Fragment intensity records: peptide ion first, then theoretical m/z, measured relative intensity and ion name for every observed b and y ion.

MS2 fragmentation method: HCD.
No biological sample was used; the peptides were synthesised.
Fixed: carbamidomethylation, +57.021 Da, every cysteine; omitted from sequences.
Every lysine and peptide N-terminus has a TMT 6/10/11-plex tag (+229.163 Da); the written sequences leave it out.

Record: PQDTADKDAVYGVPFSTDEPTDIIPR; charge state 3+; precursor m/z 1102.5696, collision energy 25
picco 272.172: 60 y2
picco 385.256: 30 y3
picco 498.340: 134 y4
picco 570.308: 119 b3
picco 665.356: 239 b8++
picco 700.875: 30 b9++
picco 744.372: 89 y13++
picco 750.409: 179 b10++
picco 811.467: 75 y7
picco 831.941: 134 b11++
picco 857.420: 104 b6
picco 860.451: 119 b12++
picco 903.949: 15 y16++
picco 909.986: 999 b13++
picco 940.510: 134 y8
picco 958.512: 15 b14++
picco 1032.046: 45 b15++
picco 1055.537: 30 y9
picco 1075.562: 30 b16++
picco 1183.599: 164 b18++
picco 1225.144: 89 y20++
picco 1243.616: 30 y11
picco 1248.121: 60 b19++
picco 1368.700: 89 y23++
picco 1404.684: 89 b22++
picco 1461.226: 30 b23++
picco 1487.738: 298 y13
picco 1517.769: 30 b24++
picco 1643.828: 30 y15
picco 1806.891: 30 y16
picco 1818.964: 30 b13

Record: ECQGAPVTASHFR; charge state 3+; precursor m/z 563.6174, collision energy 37
picco 175.119: 100 y1
picco 230.127: 20 y3++
picco 273.643: 30 y4++
picco 309.161: 20 y5++
picco 322.187: 60 y2
picco 359.213: 110 b1
picco 359.685: 50 y6++
picco 409.219: 20 y7++
picco 457.746: 130 y8++
picco 459.246: 80 y3
picco 519.243: 170 b2
picco 546.278: 200 y4
picco 617.315: 260 y5
picco 647.302: 150 b3
picco 704.323: 999 b4
picco 718.363: 949 y6
picco 775.361: 809 b5
picco 817.432: 270 y7
picco 872.413: 10 b6
picco 914.484: 839 y8
picco 971.482: 20 b7
picco 985.521: 20 y9
picco 1042.543: 20 y10

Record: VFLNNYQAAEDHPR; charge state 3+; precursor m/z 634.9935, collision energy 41
picco 175.119: 340 y1
picco 205.119: 20 y3++
picco 262.632: 10 y4++
picco 272.172: 400 y2
picco 327.154: 10 y5++
picco 329.239: 539 b1
picco 362.672: 10 y6++
picco 409.231: 809 y3
picco 476.307: 999 b2
picco 524.258: 100 y4
picco 589.391: 519 b3
picco 653.300: 100 y5
picco 703.434: 629 b4
picco 724.337: 220 y6
picco 795.374: 360 y7
picco 817.477: 539 b5
picco 923.433: 130 y8
picco 980.540: 60 b6
picco 1086.496: 20 y9

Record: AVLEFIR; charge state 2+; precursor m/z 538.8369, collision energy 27
picco 175.119: 999 y1
picco 288.203: 30 y2
picco 301.207: 240 b1
picco 400.276: 130 b2
picco 435.271: 589 y3
picco 513.360: 90 b3
picco 564.314: 50 y4
picco 642.402: 699 b4
picco 677.398: 90 y5
picco 776.466: 100 y6
picco 789.471: 509 b5
picco 902.555: 300 b6

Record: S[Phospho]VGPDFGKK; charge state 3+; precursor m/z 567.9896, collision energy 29
picco 367.270: 10 y2++
picco 376.276: 60 y1
picco 395.781: 40 y3++
picco 397.169: 110 b1
picco 469.315: 999 y4++
picco 496.237: 10 b2
picco 526.829: 20 y5++
picco 553.258: 40 b3
picco 575.355: 140 y6++
picco 603.866: 220 y7++
picco 653.400: 150 y8++
picco 663.847: 10 b8++
picco 765.338: 100 b5

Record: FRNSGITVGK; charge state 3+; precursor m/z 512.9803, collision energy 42
picco 266.686: 10 y3++
picco 267.173: 100 b2++
picco 324.195: 40 b3++
picco 367.711: 40 b4++
picco 376.276: 170 y1
picco 377.239: 60 b1
picco 396.222: 200 b5++
picco 433.297: 999 y2
picco 452.764: 70 b6++
picco 503.288: 160 b7++
picco 532.366: 340 y3
picco 552.822: 40 b8++
picco 581.333: 20 b9++
picco 633.413: 300 y4
picco 647.383: 10 b3
picco 746.497: 10 y5
picco 791.436: 80 b5
picco 803.519: 20 y6
picco 890.551: 20 y7
picco 904.520: 30 b6
picco 1004.594: 20 y8
picco 1005.568: 40 b7
picco 1104.636: 10 b8
picco 1161.658: 20 b9

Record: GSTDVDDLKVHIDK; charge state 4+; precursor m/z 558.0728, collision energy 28
picco 287.192: 10 b1
picco 302.697: 40 y3++
picco 371.226: 609 y4++
picco 374.224: 10 b2
picco 376.276: 290 y1
picco 399.929: 70 y6+++
picco 420.761: 120 y5++
picco 437.624: 799 y7+++
picco 475.271: 30 b3
picco 475.966: 789 y8+++
picco 491.303: 799 y2
picco 514.308: 60 y9+++
picco 542.635: 999 b11+++
picco 547.331: 669 y10+++
picco 580.330: 340 b12+++
picco 585.673: 10 y11+++
picco 590.298: 519 b4
picco 599.390: 160 y6++
picco 604.387: 679 y3
picco 618.672: 90 b13+++
picco 619.356: 50 y12+++
picco 655.932: 30 y7++
picco 689.367: 60 b5
picco 695.385: 430 b9++
picco 713.445: 50 y8++
picco 741.446: 170 y4
picco 744.919: 599 b10++
picco 770.959: 70 y9++
picco 804.394: 170 b6
picco 813.449: 80 b11++
picco 840.514: 30 y5
picco 919.421: 180 b7

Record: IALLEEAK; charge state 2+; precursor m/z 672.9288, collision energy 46
picco 343.254: 909 b1
picco 376.276: 280 y1
picco 414.291: 999 b2
picco 447.313: 250 y2
picco 527.375: 450 b3
picco 576.355: 110 y3
picco 640.460: 130 b4
picco 705.398: 90 y4
picco 769.502: 100 b5
picco 818.482: 50 y5
picco 898.545: 40 b6
picco 931.566: 20 y6
picco 1002.603: 30 y7

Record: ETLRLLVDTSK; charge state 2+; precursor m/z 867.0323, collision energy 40
picco 359.213: 320 b1
picco 376.276: 430 y1
picco 460.260: 290 b2
picco 463.308: 190 y2
picco 564.355: 769 y3
picco 573.345: 150 b3
picco 679.382: 170 y4
picco 687.930: 160 y10++
picco 729.446: 210 b4
picco 778.451: 140 y5
picco 891.535: 150 y6
picco 955.614: 70 b6
picco 1004.619: 90 y7
picco 1054.682: 80 b7
picco 1169.709: 999 b8

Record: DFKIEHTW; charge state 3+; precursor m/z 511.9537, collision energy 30
picco 205.097: 130 y1
picco 306.145: 320 y2
picco 345.197: 40 b1
picco 425.265: 70 b3++
picco 443.204: 30 y3
picco 481.807: 180 b4++
picco 546.329: 999 b5++
picco 572.246: 10 y4
picco 595.332: 20 y7++
picco 614.858: 799 b6++
picco 665.382: 110 b7++
picco 1091.650: 10 b5

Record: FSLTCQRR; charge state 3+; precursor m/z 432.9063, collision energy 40
picco 175.119: 999 y1
picco 230.143: 70 y3++
picco 310.158: 50 y4++
picco 331.220: 30 y2
picco 360.682: 40 y5++
picco 377.239: 330 b1
picco 417.224: 40 y6++
picco 459.279: 20 y3
picco 460.740: 160 y7++
picco 464.271: 819 b2
picco 561.800: 60 b7++
picco 577.355: 210 b3
picco 619.309: 20 y4
picco 678.402: 50 b4
picco 720.357: 10 y5
picco 966.492: 10 b6

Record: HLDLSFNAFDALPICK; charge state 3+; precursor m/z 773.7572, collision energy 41
picco 268.657: 10 y2++
picco 298.174: 180 b3++
picco 325.199: 20 y3++
picco 354.716: 160 b4++
picco 367.229: 250 b1
picco 373.725: 90 y4++
picco 376.276: 260 y1
picco 398.232: 230 b5++
picco 471.766: 50 b6++
picco 480.313: 150 b2
picco 528.787: 290 b7++
picco 536.306: 789 y2
picco 564.306: 270 b8++
picco 595.340: 649 b3
picco 649.390: 230 y3
picco 695.354: 10 b10++
picco 708.424: 290 b4
picco 746.443: 999 y4
picco 795.456: 390 b5
picco 859.527: 50 y5
picco 930.564: 20 y6
picco 942.525: 140 b6
picco 1045.591: 20 y7
picco 1056.568: 140 b7
picco 1127.605: 70 b8
picco 1389.700: 50 b10